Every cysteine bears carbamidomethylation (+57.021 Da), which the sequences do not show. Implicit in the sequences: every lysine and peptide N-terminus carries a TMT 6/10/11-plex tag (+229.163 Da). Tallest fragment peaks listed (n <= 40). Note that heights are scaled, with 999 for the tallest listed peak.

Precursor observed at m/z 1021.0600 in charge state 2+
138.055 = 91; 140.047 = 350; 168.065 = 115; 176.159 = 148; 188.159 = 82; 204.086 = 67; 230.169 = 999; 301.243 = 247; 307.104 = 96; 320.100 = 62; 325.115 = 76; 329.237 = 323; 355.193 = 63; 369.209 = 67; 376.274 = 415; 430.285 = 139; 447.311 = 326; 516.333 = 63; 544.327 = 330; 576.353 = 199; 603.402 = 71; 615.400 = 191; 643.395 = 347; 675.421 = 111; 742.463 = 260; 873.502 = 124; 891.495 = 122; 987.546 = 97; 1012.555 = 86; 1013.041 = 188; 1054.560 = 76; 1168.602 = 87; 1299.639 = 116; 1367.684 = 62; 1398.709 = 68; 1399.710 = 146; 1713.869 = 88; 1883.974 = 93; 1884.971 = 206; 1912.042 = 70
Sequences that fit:
1. VTNVVMNYSEVEAK - high, 99%
Calculated mass: 2040.0967 Da; Precursor mass error: +4.3 ppm; Explained intensity: 68%; Bond coverage: 12 of 13; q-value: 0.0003; Protein's organism: Nematostella vectensis; Observed mass: 2040.105 Da; Order taken from the database: S9-E10
Ion assignments:
| m/z | ion |
|---|---|
| 230.17 | tag ion |
| 376.27 | y1 |
| 643.40 | b4 |
| 544.33 | b3 |
| 447.31 | y2 |
| 329.24 | b1 |
| 742.46 | b5 |
| 301.24 | a1 |
| 576.35 | y3 |
| 615.40 | a4 |
| 430.29 | b2 |
| 873.50 | b6 |
| 891.50 | y6 |
| 1299.64 | y9 |
| 675.42 | y4 |
| 987.55 | b7 |
| 1168.60 | y8 |
| 1054.56 | y7 |
| 1398.71 | y10 |
| 516.33 | a3 |

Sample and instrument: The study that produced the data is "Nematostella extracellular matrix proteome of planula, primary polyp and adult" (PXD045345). The specimen is from Nematostella vectensis. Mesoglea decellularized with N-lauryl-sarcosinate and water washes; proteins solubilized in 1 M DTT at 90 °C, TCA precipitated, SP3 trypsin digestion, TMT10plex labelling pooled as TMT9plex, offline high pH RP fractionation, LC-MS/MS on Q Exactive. Sample conditions: material: decellularized mesoglea (extracellular matrix). The sample was digested using trypsin. Spectra from Q Exactive.